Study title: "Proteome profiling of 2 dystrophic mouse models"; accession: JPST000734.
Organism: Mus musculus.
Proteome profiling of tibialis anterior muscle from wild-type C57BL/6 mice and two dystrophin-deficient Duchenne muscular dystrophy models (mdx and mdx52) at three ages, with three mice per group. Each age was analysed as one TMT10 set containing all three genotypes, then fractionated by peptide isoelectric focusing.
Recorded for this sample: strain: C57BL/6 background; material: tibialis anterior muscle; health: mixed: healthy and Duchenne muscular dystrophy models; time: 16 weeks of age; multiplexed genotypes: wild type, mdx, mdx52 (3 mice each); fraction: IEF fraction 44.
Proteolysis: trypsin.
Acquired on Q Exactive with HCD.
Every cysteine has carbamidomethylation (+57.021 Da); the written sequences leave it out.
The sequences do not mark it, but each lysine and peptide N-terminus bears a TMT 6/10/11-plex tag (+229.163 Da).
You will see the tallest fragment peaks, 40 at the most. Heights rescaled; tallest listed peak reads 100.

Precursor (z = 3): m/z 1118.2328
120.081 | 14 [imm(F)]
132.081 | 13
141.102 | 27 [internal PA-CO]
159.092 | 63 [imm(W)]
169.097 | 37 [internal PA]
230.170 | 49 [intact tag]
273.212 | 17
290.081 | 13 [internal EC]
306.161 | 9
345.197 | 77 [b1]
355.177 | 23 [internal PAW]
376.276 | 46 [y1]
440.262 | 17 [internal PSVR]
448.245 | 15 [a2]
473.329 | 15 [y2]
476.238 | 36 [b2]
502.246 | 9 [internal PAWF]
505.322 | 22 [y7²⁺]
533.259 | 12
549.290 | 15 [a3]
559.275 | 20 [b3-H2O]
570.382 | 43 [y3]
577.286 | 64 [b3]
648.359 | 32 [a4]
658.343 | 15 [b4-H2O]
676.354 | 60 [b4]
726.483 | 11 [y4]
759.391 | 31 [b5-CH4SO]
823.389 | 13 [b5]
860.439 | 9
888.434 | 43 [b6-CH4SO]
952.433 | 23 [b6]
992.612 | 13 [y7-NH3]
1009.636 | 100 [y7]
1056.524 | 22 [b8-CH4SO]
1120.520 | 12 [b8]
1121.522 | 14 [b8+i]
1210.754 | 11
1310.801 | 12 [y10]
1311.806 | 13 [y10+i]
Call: DMTVM(ox)EPAPAWFECETSIPSVRPPK as its M+3 isotope
Est. probability: 99%
Modified residues: oxidation on M5; Calculated monoisotopic mass: 3348.6598 Da; Intensity explained: 94%; Protein match: Obscurin (Obscn, A2AAJ9); Residues whose order the peaks leave open: P7-A8, P9-E15, T16-I18, P19-V21